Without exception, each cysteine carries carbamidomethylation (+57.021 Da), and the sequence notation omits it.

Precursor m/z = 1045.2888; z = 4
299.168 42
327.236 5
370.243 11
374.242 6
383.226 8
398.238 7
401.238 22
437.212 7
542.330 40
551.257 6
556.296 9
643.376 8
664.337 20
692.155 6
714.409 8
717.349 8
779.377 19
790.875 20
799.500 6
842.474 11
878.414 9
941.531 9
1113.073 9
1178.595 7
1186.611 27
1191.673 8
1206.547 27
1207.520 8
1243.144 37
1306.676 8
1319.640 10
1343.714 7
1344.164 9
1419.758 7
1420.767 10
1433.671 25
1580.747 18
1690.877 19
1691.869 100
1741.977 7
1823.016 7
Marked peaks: 374.24 (y3 +NLK) | 542.33 (y5 +PA) | 643.38 (y6 +T) | 714.41 (y7 +A) | 842.47 (y8 +Q) | 941.53 (y9 +V) | 1191.67 (y11 +HL) | 1823.02 (y16) | 1113.07 (y20^2) | 1186.61 (y21^2 +F) | 1243.14 (y22^2 +L) | 556.30 (b5) | 1206.55 (b10) | 1319.64 (b11 +L) | 1433.67 (b12 +N) | 717.35 (b12^2) | 1580.75 (b13 +F) | 790.88 (b13^2) | 1178.60 (b20^2) | 299.17 (int(VQA))
Sequences that fit:
* ILDDVKEDDYLNFILFSTDVTTWKDHLVQATPANLK (90%)
Modified residues: none; Precursor mass error: +0.0 ppm; Backbone bonds with an ion: 16 of 35; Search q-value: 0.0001; Observed mass: 4177.126 Da; Order not shown by the fragments: I1-V5, K6-Y10, S17-V20, T21-D25, H26-L27, P32-A33, N34-K36

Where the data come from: The peptides come from proteins digested with trypsin. Tandem mass spectra were obtained on Q Exactive Plus.